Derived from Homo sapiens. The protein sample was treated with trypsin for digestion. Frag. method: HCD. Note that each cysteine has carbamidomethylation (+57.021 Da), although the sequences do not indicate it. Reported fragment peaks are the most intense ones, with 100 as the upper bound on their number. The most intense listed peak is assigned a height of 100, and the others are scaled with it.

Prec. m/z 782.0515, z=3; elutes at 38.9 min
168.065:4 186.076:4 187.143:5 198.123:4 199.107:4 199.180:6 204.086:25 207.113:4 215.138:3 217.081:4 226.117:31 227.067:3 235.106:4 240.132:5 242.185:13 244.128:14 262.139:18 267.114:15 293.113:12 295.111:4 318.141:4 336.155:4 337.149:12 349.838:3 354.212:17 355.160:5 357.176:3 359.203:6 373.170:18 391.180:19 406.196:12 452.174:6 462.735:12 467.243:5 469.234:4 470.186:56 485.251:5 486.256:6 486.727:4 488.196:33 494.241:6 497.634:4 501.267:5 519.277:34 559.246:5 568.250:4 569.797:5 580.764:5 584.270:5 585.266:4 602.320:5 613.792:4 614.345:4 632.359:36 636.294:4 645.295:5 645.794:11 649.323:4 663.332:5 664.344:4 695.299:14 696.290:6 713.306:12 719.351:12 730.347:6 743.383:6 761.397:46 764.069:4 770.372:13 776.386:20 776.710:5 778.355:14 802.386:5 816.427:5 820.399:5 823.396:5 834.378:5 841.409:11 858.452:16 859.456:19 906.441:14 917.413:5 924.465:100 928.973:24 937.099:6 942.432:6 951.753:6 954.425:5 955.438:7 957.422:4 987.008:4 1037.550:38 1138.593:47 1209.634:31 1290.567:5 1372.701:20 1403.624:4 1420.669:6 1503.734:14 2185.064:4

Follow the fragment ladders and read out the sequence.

The precursor's neutral mass is 2343.133 Da, given m/z 782.0515 and charge 3+.

y series, reading in from the C-terminus, initial value water plus a proton (19.018):
y2 262.139: +243.121 = perhaps D + K, or R + S (order unknown)
y3 391.180: +129.041 = E
y4 519.277: +128.097 = K
y5 632.359: +113.082 = L/I
y6 761.397: +129.038 = E
y7 924.465: +163.068 = Y
y8 1037.550: +113.085 = L/I
y9 1138.593: +101.043 = T
y10 1209.634: +71.041 = A
y11 1372.701: +163.067 = Y
y12 1503.734: +131.033 = M
Mass difference, last y ion to MH+: 840.41 = a stretch that the mass alone does not identify

b ladder, read from the N-terminal end, beginning with a proton (1.007):
b? 373.170: +372.163 = perhaps W + W
b? 488.196: +115.026 = D
b? 713.306: +225.110 = perhaps P + Q (order unknown)
b? 841.409: +128.103 = K
b? 1420.669: +579.260 = a stretch that the mass alone does not identify

What the steps support is [372.163]D[225.110]KMYATLYELKE[243.121]; they leave the rest open. Each L may be isoleucine.

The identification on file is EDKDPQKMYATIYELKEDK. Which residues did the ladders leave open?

372.163 Da is EDK, whose residues add up to 372.164.
225.110 Da is PQ, whose residues add up to 225.111.
243.121 Da is DK, whose residues add up to 243.122.
The peptide's calculated mass is 2343.130 Da.

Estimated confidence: 99%
Marked peaks:
- 187.14: int. TI-CO
- 198.12: int. PQ-CO
- 207.11: int. YA-CO
- 215.14: int. TI
- 217.08: a2
- 226.12: int. PQ
- 227.07: b2-H2O
- 235.11: int. YA
- 242.19: int. LK
- 244.13: y2-H2O
- 262.14: y2
- 267.11: int. MY-CO
- 293.11: int. YE
- 295.11: int. MY
- 318.14: int. YAT-H2O
- 336.16: int. YAT
- 354.21: int. PQK
- 355.16: b3-H2O
- 373.17: b3
- 391.18: y3
- 406.20: int. IYE
- 462.74: y7^2
- 470.19: b4-H2O
- 485.25: int. PQKM
- 486.26: int. LKED
- 486.73: b8^2
- 488.20: b4
- 494.24: int. KMYA
- 501.27: y4-H2O
- 519.28: y4
- 559.25: b9-H2O^2
- 568.25: b9^2
- 569.80: y9^2
- 614.35: y5-H2O
- 632.36: y5
- 645.30: b11-H2O^2
- 645.79: b11-NH3^2
- 695.30: b6-H2O
- 696.29: b6-NH3
- 713.31: b6
- 719.35: int. PQKMYA
- 743.38: y6-H2O
- 761.40: y6
- 816.43: y13^2
- 823.40: b7-H2O
- 841.41: b7
- 906.44: y7-H2O
- 924.47: y7
- 928.97: y15^2
- 954.43: b8-H2O
- 1037.55: y8
- 1138.59: y9
- 1209.63: y10
- 1290.57: b11-NH3
- 1372.70: y11
- 1420.67: b12
- 1503.73: y12